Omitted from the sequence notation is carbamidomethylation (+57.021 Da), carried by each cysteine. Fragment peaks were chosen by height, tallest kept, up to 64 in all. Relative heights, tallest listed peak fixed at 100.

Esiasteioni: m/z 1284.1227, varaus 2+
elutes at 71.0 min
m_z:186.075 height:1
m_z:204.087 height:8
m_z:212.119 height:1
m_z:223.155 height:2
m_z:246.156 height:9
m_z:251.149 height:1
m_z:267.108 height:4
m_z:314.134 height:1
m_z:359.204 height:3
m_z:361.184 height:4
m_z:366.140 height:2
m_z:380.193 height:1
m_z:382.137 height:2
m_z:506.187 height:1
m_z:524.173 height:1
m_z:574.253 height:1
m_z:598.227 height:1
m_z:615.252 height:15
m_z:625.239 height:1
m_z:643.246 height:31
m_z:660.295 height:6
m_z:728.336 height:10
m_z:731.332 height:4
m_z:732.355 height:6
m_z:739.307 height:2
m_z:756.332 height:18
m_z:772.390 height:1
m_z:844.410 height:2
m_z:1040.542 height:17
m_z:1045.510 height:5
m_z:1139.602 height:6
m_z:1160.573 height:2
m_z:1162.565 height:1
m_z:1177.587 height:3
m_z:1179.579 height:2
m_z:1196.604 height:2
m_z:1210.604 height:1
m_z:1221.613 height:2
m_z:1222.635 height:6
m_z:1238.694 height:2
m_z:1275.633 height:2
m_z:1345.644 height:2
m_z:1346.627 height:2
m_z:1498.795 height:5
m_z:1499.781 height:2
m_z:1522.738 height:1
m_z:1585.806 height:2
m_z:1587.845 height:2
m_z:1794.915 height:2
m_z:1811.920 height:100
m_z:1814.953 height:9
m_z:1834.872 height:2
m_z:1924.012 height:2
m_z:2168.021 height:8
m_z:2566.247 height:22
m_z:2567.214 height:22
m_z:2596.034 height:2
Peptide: FNDEHIPESPYVVPVIAPSDDAR - very high, 99%
PTMs: none; Theoretical neutral mass: 2566.2340 Da; Backbone bonds with an ion: 14 of 22; Neutral mass: 2566.231 Da; Residues the ladder does not order: N2-E4, P7-E8, P10-Y11, P14-V15, P18-D20, A22-R23
Marked peaks:
ion	m/z
int HI-CO	223.155
y2+	246.156
int HI	251.149
int EH	267.108
int PES	314.134
y3+	361.184
int EHI	380.193
int DEH	382.137
b4+	506.187
int PESPY	574.253
a5+	615.252
b5-H2O+	625.239
b5+	643.246
y6+	660.295
a6+	728.336
y7+	731.332
b6-NH3+	739.307
b6+	756.332
y8+	844.410
y10+	1040.542
y11+	1139.602
y22++	1210.604
y12+	1238.694
parent-NH3++	1275.633
y14+	1498.795
y15+	1585.806
y17-NH3+	1794.915
y17+	1811.920

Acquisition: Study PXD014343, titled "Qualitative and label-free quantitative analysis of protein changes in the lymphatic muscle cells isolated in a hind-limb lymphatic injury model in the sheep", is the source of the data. The sample material stems from Ovis aries. Sample details: material: primary lymphatic muscle cells (cultured); medium: DMEM high glucose with 10% fetal bovine serum; pooling: cells pooled from three sheep by leg of origin. Digestion enzyme: trypsin. MS used: Q Exactive.